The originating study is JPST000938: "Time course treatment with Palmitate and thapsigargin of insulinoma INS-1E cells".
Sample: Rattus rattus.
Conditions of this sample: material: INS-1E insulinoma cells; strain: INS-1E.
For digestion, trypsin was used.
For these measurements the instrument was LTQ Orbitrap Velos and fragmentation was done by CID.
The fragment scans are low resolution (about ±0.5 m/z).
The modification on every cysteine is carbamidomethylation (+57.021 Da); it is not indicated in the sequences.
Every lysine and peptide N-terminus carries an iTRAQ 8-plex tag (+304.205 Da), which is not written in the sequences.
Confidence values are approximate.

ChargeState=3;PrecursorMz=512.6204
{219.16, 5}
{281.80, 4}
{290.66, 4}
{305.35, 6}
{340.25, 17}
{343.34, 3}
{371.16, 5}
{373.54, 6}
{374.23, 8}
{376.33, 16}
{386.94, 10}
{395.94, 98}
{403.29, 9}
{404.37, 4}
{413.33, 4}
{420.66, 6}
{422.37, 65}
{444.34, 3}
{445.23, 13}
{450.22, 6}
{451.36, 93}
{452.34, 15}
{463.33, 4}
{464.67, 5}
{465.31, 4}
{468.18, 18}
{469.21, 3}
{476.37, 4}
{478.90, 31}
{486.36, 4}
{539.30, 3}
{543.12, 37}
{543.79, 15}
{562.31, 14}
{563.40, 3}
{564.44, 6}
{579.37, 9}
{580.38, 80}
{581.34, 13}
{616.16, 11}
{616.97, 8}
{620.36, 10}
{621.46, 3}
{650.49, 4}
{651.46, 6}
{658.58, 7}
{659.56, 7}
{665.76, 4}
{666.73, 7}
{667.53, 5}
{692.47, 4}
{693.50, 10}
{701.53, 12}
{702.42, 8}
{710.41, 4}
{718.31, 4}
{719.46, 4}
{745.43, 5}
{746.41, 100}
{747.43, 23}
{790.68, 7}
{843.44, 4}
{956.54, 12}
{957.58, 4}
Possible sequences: {"FQLPEGSQGLR": "90%"}
Elemental formula: C61[13C]7H110N19[15N]O20 | Monoisotopic mass: 1534.8410 Da | Precursor error: -1.1 ppm | Intensity explained: 63% | Bond coverage: 4 of 10 | Protein match: unspecific monooxygenase (Cyp2ab1, D3ZZX4) | Precursor neutral mass: 1534.839 Da | Residues the ladder does not order: E5-R11
Ion assignments: 395.94 = b4 2+, 422.37 = y8 2+, 451.36 = b5-H2O 2+, 478.90 = y9 2+, 543.12 = y10 2+, 562.31 = b2-H2O, 580.38 = b2, 581.34 = b2 isotope, 693.50 = b3, 746.41 = y7, 747.43 = y7 isotope, 843.44 = y8, 956.54 = y9, 957.58 = y9 isotope